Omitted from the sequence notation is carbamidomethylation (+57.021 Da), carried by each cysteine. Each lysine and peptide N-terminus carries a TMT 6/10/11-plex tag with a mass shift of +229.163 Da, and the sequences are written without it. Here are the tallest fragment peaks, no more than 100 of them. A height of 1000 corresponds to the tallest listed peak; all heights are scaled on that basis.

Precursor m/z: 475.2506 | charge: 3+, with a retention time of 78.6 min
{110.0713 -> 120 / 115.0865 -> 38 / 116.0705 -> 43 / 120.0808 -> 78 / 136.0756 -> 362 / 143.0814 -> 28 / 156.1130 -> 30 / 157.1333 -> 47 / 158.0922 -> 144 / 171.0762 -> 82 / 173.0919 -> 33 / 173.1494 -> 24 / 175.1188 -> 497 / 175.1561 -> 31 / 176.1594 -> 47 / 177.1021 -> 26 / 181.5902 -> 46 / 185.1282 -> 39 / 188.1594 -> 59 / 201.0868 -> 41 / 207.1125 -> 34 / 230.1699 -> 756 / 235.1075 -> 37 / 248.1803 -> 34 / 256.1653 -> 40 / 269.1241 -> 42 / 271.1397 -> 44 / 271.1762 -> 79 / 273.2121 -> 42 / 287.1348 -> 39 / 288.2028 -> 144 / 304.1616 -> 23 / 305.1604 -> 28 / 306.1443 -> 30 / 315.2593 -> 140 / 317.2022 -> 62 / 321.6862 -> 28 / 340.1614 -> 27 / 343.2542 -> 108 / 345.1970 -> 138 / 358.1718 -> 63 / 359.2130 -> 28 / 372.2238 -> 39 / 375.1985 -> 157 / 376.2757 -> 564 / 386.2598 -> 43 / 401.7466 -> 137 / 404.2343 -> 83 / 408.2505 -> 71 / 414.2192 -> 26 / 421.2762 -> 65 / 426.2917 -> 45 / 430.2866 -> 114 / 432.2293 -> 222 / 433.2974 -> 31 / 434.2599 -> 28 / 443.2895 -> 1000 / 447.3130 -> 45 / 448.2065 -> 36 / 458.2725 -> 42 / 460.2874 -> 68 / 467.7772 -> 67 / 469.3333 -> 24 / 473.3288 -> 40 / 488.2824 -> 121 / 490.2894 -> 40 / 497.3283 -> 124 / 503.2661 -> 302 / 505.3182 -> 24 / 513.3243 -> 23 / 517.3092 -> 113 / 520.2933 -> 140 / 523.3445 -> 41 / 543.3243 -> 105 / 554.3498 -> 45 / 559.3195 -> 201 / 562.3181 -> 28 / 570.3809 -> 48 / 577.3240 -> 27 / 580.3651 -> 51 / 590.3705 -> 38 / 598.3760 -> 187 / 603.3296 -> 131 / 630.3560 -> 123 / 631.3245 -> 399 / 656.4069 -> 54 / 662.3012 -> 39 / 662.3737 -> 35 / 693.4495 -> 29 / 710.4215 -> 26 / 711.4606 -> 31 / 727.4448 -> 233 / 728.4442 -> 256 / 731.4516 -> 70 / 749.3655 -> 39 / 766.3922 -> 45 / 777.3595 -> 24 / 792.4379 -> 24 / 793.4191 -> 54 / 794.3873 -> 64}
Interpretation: DSAQYAAIAER (99%)
Molecular formula: C58[13C]4H99N16[15N]O21; Calculated mass: 1422.7306 Da; Error: -0.4 ppm; Share of listed intensity explained: 41%; Order taken from the database: none
Assigned peaks: immonium Y 136.08, y_1-NH3 158.09, y_1 175.12, tag ion 230.17, internal AAI 256.17, y_2-NH3 287.13, y_2 304.16, internal YAA 306.14, a_1 317.20, b_1 345.20, y_3-NH3 358.17, y_3 375.20, a_2 404.23, b_2-H2O 414.22, b_2 432.23, y_4 488.28, b_3 503.27, y_5 559.32, a_4 603.33, y_6 630.36, b_4 631.32, a_5 766.39, b_5-NH3 777.36, y_7 793.42, b_5 794.39

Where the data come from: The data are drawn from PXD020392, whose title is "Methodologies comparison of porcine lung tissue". Derived from Sus scrofa domesticus. The sample: material: lung tissue; tmt mix: control and hydrogen sulfide inhalation lung samples; fraction: fraction 4. Digestion of the proteins employed trypsin. Spectra were recorded on Orbitrap Fusion Lumos using HCD fragmentation.